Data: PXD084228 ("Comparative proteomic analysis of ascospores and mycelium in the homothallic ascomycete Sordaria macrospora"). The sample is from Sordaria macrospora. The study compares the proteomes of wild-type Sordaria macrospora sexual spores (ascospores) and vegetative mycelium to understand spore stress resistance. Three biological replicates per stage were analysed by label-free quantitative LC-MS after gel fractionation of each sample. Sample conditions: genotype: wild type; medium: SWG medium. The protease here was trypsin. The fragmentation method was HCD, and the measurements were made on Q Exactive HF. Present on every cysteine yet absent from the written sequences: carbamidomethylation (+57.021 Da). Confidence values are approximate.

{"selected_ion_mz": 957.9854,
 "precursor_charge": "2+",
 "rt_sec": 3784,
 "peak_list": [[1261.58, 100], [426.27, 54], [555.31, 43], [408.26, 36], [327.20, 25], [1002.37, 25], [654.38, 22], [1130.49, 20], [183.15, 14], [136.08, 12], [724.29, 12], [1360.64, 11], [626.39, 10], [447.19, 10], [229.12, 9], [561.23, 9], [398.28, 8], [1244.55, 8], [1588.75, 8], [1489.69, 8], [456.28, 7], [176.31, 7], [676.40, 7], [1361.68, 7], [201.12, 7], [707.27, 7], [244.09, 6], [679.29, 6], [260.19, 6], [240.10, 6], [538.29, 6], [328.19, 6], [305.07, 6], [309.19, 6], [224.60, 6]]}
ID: [Formyl]-GLKVEVPGYENYYDKL
Assignment confidence: 0.40
Also possible: none of these - 0.60
Peak labels: 260.19 y2, 538.29 y4, 1261.58 y10, 1360.64 y11, 1489.69 y12, 1588.75 y13, 327.20 b3, 426.27 b4, 555.31 b5, 654.38 b6, 1244.55 y10-NH3, 309.19 b3-H2O, 408.26 b4-H2O, 398.28 a4, 626.39 a6, 201.12 int VE-CO, 229.12 int VE, 244.09 int EN, 328.19 int VEV, 447.19 int PGYE, 456.28 int KVEV, 561.23 int PGYEN, 724.29 int PGYENY, 136.08 imm Y